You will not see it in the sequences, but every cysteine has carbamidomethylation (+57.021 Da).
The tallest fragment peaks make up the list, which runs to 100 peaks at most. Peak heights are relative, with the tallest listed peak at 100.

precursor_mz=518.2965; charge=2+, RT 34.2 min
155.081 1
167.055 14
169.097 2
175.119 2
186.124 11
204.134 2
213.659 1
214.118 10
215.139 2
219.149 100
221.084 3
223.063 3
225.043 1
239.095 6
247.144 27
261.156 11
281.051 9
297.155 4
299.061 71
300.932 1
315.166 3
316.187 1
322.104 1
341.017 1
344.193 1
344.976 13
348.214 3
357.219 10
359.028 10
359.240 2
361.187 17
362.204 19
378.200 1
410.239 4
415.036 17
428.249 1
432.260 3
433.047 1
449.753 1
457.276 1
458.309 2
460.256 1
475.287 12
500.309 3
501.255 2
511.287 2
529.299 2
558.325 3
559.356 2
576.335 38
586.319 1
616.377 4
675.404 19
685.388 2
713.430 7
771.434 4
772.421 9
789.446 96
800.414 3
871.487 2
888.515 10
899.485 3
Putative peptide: FVNVTLTGGK - 99%
PTMs: none
Calculated mass: 1034.5760 Da
Precursor error: +2.3 ppm
Share of listed intensity explained: 66%
Cleavages seen: 8 of 9
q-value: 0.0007
Precursor neutral mass: 1034.578 Da
Order taken from the database: G9-K10
Assignments: a2 = 219.149, y8 = 789.446, y6 = 576.335, b2 = 247.144, y7 = 675.404, y4 = 362.204, b3 = 361.187, y5 = 475.287, y2-18 = 186.124, y3 = 261.156, y9 = 888.515, VN internal = 214.118, y8-17 = 772.421, NVT-18 internal = 297.155, y8-18 = 771.434, NVT internal = 315.166, y6-18 = 558.325, a4 = 432.260, y2 = 204.134, y9-17 = 871.487, TL internal = 215.139, y4-18 = 344.193, y5-18 = 457.276, b4 = 460.256, NVTL internal = 428.249, TLT internal = 316.187

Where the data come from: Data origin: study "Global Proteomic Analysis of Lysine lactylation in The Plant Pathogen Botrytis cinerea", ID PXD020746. Recorded for this sample: organism: Botrytis cinerea; strain: B05.10; material: mycelium; genotype: wild type; medium: YEPD; extract: anti-lactyllysine enriched tryptic peptides. Digest: trypsin. Measured on Q Exactive HF (HCD).